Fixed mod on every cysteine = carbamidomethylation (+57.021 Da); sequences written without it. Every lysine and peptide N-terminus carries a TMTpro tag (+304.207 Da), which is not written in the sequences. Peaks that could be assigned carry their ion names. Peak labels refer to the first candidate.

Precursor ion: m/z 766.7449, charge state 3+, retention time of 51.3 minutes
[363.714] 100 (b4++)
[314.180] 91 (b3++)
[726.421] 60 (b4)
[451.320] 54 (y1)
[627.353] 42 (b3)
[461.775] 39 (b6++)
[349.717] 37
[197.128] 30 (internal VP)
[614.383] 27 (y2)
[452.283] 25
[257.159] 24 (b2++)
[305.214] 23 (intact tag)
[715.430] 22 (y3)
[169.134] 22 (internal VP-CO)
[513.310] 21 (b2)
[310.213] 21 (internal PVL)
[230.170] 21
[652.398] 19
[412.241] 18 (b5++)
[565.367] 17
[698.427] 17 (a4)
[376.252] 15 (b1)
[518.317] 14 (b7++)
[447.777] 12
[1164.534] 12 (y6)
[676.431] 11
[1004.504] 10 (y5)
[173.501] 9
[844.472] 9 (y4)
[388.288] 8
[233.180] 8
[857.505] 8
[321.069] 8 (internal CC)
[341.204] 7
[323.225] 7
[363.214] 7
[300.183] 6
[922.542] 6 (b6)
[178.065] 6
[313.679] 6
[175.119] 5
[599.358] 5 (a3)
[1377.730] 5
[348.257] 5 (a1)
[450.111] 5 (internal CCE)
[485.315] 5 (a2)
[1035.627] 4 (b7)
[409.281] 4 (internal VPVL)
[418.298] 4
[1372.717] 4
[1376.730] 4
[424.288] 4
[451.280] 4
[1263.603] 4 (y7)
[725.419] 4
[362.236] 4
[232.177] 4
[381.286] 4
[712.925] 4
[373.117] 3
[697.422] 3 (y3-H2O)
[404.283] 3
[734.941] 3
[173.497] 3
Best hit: AHNVPVLVCCETYK - confident
Modifications: only the fixed ones
Share of listed intensity explained: 72%
Cleavages seen: 13 of 13
From protein: Translation initiation factor eIF2B subunit delta (Eif2b4, Q63186)
Observed mass: 2297.213 Da
Order not shown by the fragments: none

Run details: The sample material stems from Rattus norvegicus. Sample conditions: material: whole brain. The protease here was trypsin. Spectra were acquired by HCD fragmentation; the instrument was Orbitrap Fusion.